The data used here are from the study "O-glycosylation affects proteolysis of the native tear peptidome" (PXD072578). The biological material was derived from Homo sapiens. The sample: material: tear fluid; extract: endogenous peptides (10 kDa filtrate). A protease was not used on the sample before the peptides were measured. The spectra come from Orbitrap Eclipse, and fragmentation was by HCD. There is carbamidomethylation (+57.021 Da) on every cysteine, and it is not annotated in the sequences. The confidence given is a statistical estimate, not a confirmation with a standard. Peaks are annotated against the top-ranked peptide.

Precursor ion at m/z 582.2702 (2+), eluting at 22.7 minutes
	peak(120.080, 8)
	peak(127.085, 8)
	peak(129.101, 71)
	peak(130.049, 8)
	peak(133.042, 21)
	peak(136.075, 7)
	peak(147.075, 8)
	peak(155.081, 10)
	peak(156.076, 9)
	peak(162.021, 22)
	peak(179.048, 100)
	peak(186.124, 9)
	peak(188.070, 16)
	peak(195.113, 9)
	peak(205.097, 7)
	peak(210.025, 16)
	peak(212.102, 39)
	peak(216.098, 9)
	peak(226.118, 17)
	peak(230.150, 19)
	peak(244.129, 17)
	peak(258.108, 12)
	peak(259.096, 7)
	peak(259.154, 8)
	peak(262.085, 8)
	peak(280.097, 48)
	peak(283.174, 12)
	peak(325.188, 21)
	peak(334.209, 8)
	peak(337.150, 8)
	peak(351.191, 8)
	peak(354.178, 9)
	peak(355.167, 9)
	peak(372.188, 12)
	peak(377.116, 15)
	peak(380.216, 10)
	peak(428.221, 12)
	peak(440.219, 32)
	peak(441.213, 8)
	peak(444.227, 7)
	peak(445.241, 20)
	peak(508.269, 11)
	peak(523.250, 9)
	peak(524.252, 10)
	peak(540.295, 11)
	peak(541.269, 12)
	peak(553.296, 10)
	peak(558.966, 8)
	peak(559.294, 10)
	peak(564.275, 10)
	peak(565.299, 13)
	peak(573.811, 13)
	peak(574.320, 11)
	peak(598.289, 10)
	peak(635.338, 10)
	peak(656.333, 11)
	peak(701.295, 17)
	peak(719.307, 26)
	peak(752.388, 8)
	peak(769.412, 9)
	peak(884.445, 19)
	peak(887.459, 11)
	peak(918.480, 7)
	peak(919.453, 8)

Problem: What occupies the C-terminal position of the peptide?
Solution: Cysteine, C.

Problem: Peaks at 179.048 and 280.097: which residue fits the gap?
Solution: Spacing 101.049 -> threonine (T), residue mass 101.048.

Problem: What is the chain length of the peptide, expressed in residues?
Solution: Length: 10 residues.

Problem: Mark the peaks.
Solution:
- 179.048: y1
- 280.097: y2
- 719.307: y6
- 230.150: b2
- 445.241: b4
- 656.333: b6
- 769.412: b7
- 884.445: b8
- 262.085: y2-H2O
- 377.116: y3-H2O
- 701.295: y6-H2O
- 428.221: b4-NH3
- 752.388: b7-NH3
- 325.188: PNL internal
- 133.042: imm. C(cam)

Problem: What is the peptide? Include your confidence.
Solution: TKSQPNLDTC
Match confidence: 99%

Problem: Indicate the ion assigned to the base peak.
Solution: The peak at m/z 179.048 is assigned to y1, which represents the last residue (C), charge 1+.

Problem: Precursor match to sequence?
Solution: Calculation gives m/z 582.2717, hence an error of -2.6 ppm.

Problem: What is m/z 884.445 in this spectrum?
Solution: m/z 884.445 represents b8, namely the first 8 residues (TKSQPNLD), charge 1+.